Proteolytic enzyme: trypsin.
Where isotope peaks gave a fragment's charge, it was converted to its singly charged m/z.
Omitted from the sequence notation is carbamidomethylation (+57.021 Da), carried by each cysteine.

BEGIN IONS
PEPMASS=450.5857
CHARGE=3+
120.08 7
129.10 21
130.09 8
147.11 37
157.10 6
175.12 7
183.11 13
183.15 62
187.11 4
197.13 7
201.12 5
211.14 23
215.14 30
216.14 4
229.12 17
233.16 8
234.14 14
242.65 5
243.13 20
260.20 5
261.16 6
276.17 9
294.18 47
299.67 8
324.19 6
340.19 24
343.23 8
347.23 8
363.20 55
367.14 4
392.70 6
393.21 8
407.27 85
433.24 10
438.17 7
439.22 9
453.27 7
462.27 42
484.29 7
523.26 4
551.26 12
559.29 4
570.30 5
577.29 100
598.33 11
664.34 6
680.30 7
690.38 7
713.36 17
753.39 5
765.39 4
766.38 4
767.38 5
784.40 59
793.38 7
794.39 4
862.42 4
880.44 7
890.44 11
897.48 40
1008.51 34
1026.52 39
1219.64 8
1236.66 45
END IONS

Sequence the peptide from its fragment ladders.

In neutral form, the 3+ precursor at m/z 450.5857 has a mass of 1348.735 Da.

The y ions, taken from the C-terminus, build up from water plus a proton (19.018):
y1 147.11: +128.09 = K
y2 234.14: +87.03 = S
y3 347.23: +113.09 = L/I
y4 484.29: +137.06 = H
y5 598.33: +114.04 = N
y6 713.36: +115.03 = D
y7 784.40: +71.04 = A
y8 897.48: +113.08 = L/I
y9 1026.52: +129.04 = E
y11 1236.66: +210.14 = a mass that would fit L/I + P
Subtract the last y ion from the whole peptide (MH+): 113.08 = L/I

Series: b; read from: N-terminus; start: a proton (1.007):
b2 211.14: +210.13 = a mass that would fit L/I + P
b4 453.27: +242.13 = a mass that would fit E + L/I, or K + N

Joining the ladders at b 211.14 and y 1236.66: 97.05 = P
Joining the ladders at b 211.14 and y 1026.52: 113.09 = L/I

We match the spectrum to IPIEIADNHISK, calculated mass 1348.735 Da. The ladders do not distinguish L from I.

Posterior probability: 99%
Labelled peaks: y1-H2O = 129.10 | y1-NH3 = 130.09 | y1 = 147.11 | int(IS-H2O) = 183.11 | a2 = 183.15 | int(IS) = 201.12 | b2 = 211.14 | int(IE-CO) = 215.14 | y2 = 234.14 | y4++ = 242.65 | int(IE) = 243.13 | y5++ = 299.67 | int(PIE) = 340.19 | y3 = 347.23 | int(DNH) = 367.14 | y7++ = 392.70 | int(ADNH) = 438.17 | b4 = 453.27 | y4 = 484.29 | y10++ = 570.30 | y5 = 598.33 | y6 = 713.36 | y7-H2O = 766.38 | y7-NH3 = 767.38 | y7 = 784.40 | y8 = 897.48 | y9-H2O = 1008.51 | y9 = 1026.52 | y11-NH3 = 1219.64 | y11 = 1236.66